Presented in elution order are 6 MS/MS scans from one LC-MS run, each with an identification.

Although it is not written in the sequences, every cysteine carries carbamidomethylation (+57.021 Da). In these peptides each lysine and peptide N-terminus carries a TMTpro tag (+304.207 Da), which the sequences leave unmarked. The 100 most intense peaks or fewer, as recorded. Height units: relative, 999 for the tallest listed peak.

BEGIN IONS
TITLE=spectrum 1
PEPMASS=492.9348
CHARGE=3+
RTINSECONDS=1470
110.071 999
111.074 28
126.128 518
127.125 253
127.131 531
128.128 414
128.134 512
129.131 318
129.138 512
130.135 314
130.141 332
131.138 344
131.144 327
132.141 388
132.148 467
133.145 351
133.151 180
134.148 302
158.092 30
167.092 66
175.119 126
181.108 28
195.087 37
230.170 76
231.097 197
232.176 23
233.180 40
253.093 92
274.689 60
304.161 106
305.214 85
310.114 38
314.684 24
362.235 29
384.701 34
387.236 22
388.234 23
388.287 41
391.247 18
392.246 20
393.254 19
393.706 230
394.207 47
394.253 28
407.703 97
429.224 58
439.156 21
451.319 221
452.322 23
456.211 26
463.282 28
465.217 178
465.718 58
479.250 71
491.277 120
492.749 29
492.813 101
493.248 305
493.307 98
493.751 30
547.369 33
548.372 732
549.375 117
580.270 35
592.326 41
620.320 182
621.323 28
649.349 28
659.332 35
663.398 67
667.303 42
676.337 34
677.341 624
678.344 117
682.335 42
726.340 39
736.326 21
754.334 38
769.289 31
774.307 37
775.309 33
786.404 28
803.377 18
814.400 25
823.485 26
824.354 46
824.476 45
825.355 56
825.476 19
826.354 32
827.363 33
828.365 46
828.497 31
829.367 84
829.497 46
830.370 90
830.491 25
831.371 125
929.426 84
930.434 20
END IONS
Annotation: [(110.07, "imm. H"), (548.37, "y_2"), (677.34, "b_4"), (127.13, "reporter"), (126.13, "reporter"), (128.13, "reporter"), (129.14, "reporter"), (132.15, "reporter"), (128.13, "reporter"), (132.14, "reporter"), (133.15, "reporter"), (131.14, "reporter"), (130.14, "reporter"), (131.14, "reporter"), (129.13, "reporter"), (130.14, "reporter"), (134.15, "reporter"), (127.13, "reporter"), (451.32, "y_1"), (620.32, "b_3"), (133.15, "reporter"), (465.22, "b_6²⁺"), (491.28, "b_2"), (549.38, "y_2 13C"), (678.34, "b_4 13C"), (407.70, "b_5²⁺"), (253.09, "HD internal"), (305.21, "intact tag"), (929.43, "b_6"), (663.40, "y_3"), (167.09, "GH-CO internal"), (274.69, "y_2²⁺"), (465.72, "b_6²⁺ 13C"), (592.33, "a_3"), (310.11, "GHD internal"), (195.09, "GH internal"), (659.33, "b_4-H2O"), (362.24, "b_1"), (649.35, "a_4"), (621.32, "b_3 13C"), (111.07, "imm. H 13C"), (463.28, "a_2"), (786.40, "a_5"), (456.21, "b_6-H2O²⁺"), (814.40, "b_5"), (452.32, "y_1 13C"), (439.16, "EGHD internal"), (930.43, "b_6 13C")]
Plausible peptides:
  GEEGHDPK (99%)
Matched intensity: 78%
Source protein: Heterogeneous nuclear ribonucleoprotein A3 (HNRNPA3, P51991)
Protein positions: 22-29
Residues the ladder does not order: none

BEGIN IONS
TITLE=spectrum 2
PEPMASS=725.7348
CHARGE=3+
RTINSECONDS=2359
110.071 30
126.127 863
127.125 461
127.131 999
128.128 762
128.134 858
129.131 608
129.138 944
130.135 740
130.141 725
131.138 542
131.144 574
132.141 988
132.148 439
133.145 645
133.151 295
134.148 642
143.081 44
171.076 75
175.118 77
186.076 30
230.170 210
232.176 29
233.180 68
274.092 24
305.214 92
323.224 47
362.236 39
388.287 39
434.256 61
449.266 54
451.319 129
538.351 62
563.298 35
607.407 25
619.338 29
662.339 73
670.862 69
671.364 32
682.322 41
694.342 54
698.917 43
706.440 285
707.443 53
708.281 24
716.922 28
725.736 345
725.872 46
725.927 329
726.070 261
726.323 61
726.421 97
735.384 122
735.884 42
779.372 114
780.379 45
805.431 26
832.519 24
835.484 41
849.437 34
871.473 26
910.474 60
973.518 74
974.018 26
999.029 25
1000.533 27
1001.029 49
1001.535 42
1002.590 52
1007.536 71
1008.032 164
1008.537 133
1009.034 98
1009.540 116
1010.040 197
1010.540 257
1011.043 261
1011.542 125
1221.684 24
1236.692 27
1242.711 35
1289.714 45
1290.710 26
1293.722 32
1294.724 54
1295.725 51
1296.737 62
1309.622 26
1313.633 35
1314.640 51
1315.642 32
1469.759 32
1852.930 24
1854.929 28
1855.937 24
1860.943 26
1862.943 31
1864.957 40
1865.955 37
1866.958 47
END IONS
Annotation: [(127.13, "reporter"), (132.14, "reporter"), (129.14, "reporter"), (126.13, "reporter"), (128.13, "reporter"), (128.13, "reporter"), (130.14, "reporter"), (130.14, "reporter"), (133.15, "reporter"), (134.15, "reporter"), (129.13, "reporter"), (131.14, "reporter"), (131.14, "reporter"), (127.13, "reporter"), (132.15, "reporter"), (725.74, "parent³⁺"), (133.15, "reporter"), (706.44, "y_4"), (726.07, "parent³⁺ 13C"), (451.32, "y_1"), (735.38, "b_7²⁺"), (779.37, "b_4"), (305.21, "intact tag"), (670.86, "b_6²⁺"), (538.35, "y_2"), (434.26, "b_1"), (707.44, "y_4 13C"), (780.38, "b_4 13C"), (698.92, "y_7²⁺"), (735.88, "b_7²⁺ 13C"), (835.48, "y_5"), (563.30, "b_2"), (1469.76, "b_7"), (671.36, "b_6²⁺ 13C"), (871.47, "y_10²⁺")]
Plausible peptides:
  EETDKEEPASK (99%)
Matched intensity: 76%
Source protein: Lupus La protein (SSB, P05455)
Protein positions: 387-397
Residues the ladder does not order: T3-D4, K5-E6, P8-A9

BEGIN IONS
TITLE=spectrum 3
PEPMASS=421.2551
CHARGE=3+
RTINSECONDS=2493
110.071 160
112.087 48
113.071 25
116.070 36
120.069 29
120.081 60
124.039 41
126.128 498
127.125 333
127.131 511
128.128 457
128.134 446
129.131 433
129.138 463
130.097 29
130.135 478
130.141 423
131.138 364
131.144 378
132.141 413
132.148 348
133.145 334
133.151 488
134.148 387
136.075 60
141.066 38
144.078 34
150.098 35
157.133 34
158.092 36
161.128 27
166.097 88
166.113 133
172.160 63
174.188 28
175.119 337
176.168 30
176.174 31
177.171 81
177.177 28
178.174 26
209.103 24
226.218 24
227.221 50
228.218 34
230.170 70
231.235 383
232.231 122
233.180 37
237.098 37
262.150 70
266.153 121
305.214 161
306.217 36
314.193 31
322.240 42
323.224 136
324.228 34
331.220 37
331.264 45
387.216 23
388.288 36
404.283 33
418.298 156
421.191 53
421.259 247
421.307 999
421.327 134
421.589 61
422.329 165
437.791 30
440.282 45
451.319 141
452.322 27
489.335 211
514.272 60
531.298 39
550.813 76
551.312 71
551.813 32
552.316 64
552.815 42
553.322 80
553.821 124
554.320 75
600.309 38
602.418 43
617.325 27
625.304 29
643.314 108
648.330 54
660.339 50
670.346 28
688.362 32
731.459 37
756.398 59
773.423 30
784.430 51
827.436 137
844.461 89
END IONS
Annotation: [(127.13, "reporter"), (126.13, "reporter"), (133.15, "reporter"), (130.14, "reporter"), (129.14, "reporter"), (128.13, "reporter"), (128.13, "reporter"), (129.13, "reporter"), (130.14, "reporter"), (132.14, "reporter"), (134.15, "reporter"), (131.14, "reporter"), (131.14, "reporter"), (132.15, "reporter"), (175.12, "y_1"), (133.15, "reporter"), (127.13, "reporter"), (421.26, "parent³⁺"), (489.34, "b_2"), (305.21, "intact tag"), (418.30, "b_1"), (827.44, "y_7-NH3"), (166.11, "y_2²⁺"), (266.15, "y_4²⁺"), (643.31, "y_5-NH3"), (844.46, "y_7"), (421.59, "parent³⁺ 13C"), (514.27, "y_4-NH3"), (756.40, "y_6-NH3"), (660.34, "y_5"), (112.09, "imm. R-NH3"), (602.42, "b_3"), (531.30, "y_4"), (731.46, "b_4"), (331.22, "y_2"), (158.09, "y_1-NH3"), (306.22, "intact tag 13C"), (314.19, "y_2-NH3"), (773.42, "y_6"), (387.22, "y_6²⁺")]
Plausible peptides:
  LAIEAERR (99%)
Matched intensity: 66%
Source protein: Coiled-coil domain-containing protein 50 (CCDC50, Q8IVM0)
Protein positions: 95-102
Residues the ladder does not order: A5-E6

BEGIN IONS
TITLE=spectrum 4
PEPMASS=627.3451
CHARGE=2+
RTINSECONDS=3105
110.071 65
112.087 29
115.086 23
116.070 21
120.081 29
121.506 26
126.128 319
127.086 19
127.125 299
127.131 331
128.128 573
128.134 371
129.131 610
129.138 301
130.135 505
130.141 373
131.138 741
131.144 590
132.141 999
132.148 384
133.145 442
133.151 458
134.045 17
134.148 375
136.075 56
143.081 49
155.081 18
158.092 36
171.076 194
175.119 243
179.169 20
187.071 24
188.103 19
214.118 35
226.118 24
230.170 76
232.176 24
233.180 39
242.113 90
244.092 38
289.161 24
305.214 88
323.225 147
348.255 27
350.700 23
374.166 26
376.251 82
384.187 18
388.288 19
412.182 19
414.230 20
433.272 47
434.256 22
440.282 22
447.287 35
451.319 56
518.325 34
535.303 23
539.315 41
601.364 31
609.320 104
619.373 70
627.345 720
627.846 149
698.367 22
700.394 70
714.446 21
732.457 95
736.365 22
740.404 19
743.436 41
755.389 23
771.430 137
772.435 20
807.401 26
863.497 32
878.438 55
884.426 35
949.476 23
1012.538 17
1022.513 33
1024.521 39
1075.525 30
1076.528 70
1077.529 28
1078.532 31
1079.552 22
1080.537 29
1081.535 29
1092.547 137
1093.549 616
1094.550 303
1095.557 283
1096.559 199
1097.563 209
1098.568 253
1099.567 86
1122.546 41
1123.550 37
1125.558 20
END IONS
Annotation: [(132.14, "reporter"), (131.14, "reporter"), (627.35, "parent²⁺"), (129.13, "reporter"), (131.14, "reporter"), (128.13, "reporter"), (130.14, "reporter"), (133.15, "reporter"), (133.15, "reporter"), (132.15, "reporter"), (134.15, "reporter"), (130.14, "reporter"), (128.13, "reporter"), (127.13, "reporter"), (126.13, "reporter"), (129.14, "reporter"), (127.13, "reporter"), (175.12, "y_1"), (627.85, "parent²⁺ 13C"), (732.46, "b_5"), (305.21, "intact tag"), (376.25, "b_1"), (619.37, "b_4"), (878.44, "y_8"), (158.09, "y_1-NH3"), (447.29, "b_2"), (518.33, "b_3"), (863.50, "b_6"), (601.36, "b_4-H2O"), (112.09, "imm. R-NH3"), (348.26, "a_1"), (807.40, "y_7"), (374.17, "y_3-NH3"), (736.37, "y_6"), (714.45, "b_5-H2O")]
Plausible peptides:
  AAATLMSER (99%)
Matched intensity: 68%
Source protein: Band 3 anion transport protein (SLC4A1, P02730)
Protein positions: 284-292
Residues the ladder does not order: S7-E8

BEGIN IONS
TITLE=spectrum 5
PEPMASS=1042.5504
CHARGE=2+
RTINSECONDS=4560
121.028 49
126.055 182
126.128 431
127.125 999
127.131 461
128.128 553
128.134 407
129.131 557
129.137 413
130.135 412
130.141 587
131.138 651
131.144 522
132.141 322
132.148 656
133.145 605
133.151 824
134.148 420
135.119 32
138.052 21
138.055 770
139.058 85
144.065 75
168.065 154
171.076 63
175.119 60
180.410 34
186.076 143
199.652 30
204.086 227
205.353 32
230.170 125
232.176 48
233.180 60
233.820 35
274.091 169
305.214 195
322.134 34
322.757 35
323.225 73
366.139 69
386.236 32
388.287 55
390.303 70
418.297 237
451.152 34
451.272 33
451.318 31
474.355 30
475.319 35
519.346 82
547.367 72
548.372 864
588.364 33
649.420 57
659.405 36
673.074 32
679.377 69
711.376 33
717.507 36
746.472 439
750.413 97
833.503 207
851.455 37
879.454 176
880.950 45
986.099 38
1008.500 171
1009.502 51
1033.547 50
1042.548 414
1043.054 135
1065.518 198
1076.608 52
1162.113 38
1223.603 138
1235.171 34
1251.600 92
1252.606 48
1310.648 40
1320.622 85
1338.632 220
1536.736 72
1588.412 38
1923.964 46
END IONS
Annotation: [(127.13, "reporter"), (548.37, "y_2"), (133.15, "reporter"), (132.15, "reporter"), (131.14, "reporter"), (133.15, "reporter"), (130.14, "reporter"), (129.13, "reporter"), (128.13, "reporter"), (131.14, "reporter"), (127.13, "reporter"), (746.47, "y_4"), (126.13, "reporter"), (134.15, "reporter"), (1042.55, "parent²⁺"), (129.14, "reporter"), (130.14, "reporter"), (128.13, "reporter"), (132.14, "reporter"), (418.30, "b_1"), (1338.63, "b_9"), (833.50, "y_5"), (1065.52, "b_7"), (305.21, "intact tag"), (879.45, "b_5"), (1008.50, "b_6"), (1223.60, "a_8"), (1043.05, "parent²⁺ 13C"), (750.41, "b_4"), (1251.60, "b_8"), (1320.62, "b_9-H2O"), (519.35, "b_2"), (1536.74, "b_11"), (390.30, "a_1"), (679.38, "b_3"), (649.42, "y_3"), (1076.61, "y_7"), (1009.50, "b_6 13C"), (1033.55, "parent-H2O²⁺"), (1252.61, "b_8 13C"), (851.46, "a_5"), (451.32, "y_1")]
Plausible peptides:
  ITCAEEGWSPTPK (99%)
Matched intensity: 80%
Source protein: Complement factor H-related protein 2 (CFHR2, P36980)
Protein positions: 70-82
Residues the ladder does not order: none

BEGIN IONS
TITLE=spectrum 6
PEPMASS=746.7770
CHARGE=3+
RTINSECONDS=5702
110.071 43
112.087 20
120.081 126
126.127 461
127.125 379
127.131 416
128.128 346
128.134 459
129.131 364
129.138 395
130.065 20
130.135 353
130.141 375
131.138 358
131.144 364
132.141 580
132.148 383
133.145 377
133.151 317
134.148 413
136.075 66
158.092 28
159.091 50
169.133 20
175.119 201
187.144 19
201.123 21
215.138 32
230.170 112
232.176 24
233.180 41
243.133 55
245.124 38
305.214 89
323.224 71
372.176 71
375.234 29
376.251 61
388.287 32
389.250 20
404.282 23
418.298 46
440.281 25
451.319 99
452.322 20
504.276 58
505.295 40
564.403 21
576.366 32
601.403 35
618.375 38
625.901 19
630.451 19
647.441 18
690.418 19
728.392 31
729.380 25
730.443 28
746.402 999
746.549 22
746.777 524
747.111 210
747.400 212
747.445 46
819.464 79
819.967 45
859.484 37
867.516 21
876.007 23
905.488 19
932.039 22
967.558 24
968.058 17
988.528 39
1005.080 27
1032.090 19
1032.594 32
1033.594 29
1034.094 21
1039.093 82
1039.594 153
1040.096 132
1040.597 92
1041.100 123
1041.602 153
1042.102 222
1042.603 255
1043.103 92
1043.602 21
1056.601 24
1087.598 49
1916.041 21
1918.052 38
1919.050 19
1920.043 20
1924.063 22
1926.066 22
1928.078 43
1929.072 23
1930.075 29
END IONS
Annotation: [(132.14, "reporter"), (746.78, "parent³⁺"), (126.13, "reporter"), (128.13, "reporter"), (127.13, "reporter"), (134.15, "reporter"), (129.14, "reporter"), (132.15, "reporter"), (127.13, "reporter"), (133.15, "reporter"), (130.14, "reporter"), (129.13, "reporter"), (131.14, "reporter"), (131.14, "reporter"), (130.14, "reporter"), (128.13, "reporter"), (133.15, "reporter"), (747.11, "parent³⁺ 13C"), (175.12, "y_1"), (305.21, "intact tag"), (819.46, "b_9²⁺"), (372.18, "EEI internal"), (376.25, "b_1"), (1087.60, "y_9"), (747.45, "parent³⁺ 13C2"), (819.97, "b_9²⁺ 13C"), (505.30, "b_2"), (988.53, "y_8"), (618.38, "b_3"), (859.48, "y_7"), (601.40, "y_5"), (576.37, "b_5²⁺"), (1032.59, "b_13²⁺"), (158.09, "y_1-NH3"), (730.44, "y_6"), (967.56, "b_12-NH3²⁺"), (876.01, "b_10²⁺"), (932.04, "y_13²⁺"), (867.52, "y_12²⁺"), (112.09, "imm. R-NH3"), (389.25, "y_3"), (690.42, "b_7²⁺"), (625.90, "b_6²⁺"), (647.44, "LTK internal"), (968.06, "b_12-NH3²⁺ 13C")]
Plausible peptides:
  AELTKVEEEIVTLR (99%)
Matched intensity: 67%
Source protein: Tumor protein D54 (TPD52L2, O43399)
Protein positions: 51-64
Residues the ladder does not order: T4-K5, T12-L13

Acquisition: The material is from Homo sapiens. For digestion, trypsin was used. The measurements used Orbitrap Exploris 480 as the mass spectrometer and HCD for fragmentation.